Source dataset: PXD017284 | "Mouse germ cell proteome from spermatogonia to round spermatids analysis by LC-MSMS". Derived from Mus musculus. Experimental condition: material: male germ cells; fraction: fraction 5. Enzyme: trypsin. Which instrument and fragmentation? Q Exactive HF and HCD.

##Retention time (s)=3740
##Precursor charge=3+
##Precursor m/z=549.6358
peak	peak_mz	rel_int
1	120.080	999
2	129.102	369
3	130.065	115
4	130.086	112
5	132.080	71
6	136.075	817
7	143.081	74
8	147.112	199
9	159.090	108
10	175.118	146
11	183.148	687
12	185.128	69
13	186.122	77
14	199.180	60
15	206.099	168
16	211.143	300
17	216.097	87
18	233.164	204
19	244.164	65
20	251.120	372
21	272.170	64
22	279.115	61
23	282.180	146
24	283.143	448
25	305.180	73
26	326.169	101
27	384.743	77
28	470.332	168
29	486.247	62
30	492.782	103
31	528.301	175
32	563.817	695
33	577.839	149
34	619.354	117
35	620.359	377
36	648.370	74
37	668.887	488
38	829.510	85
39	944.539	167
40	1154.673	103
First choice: YFPLAASEGLAVRPR, 0.99
PTMs: none
Formula: C76H119N21O20
Monoisotopic mass: 1645.8940 Da
Precursor error: -5.1 ppm
Share of listed intensity explained: 64%
Bond coverage: 8 of 14
Precursor neutral mass: 1645.886 Da
Residues the ladder does not order: Y1-F2, S7-E8, G9-R13
Labelled peaks: 175.118 (y1 +R); 272.170 (y2 +P); 384.743 (y7++); 492.782 (y9++ +SE); 528.301 (y10++ +A); 563.817 (y11++ +A); 620.359 (y12++ +L); 668.887 (y13++ +P); 283.143 (a2); 143.081 (internal AA); 183.148 (internal PL-CO); 185.128 (internal LA); 211.143 (internal PL); 282.180 (internal PLA); 120.080 (Imm-F); 136.075 (Imm-Y)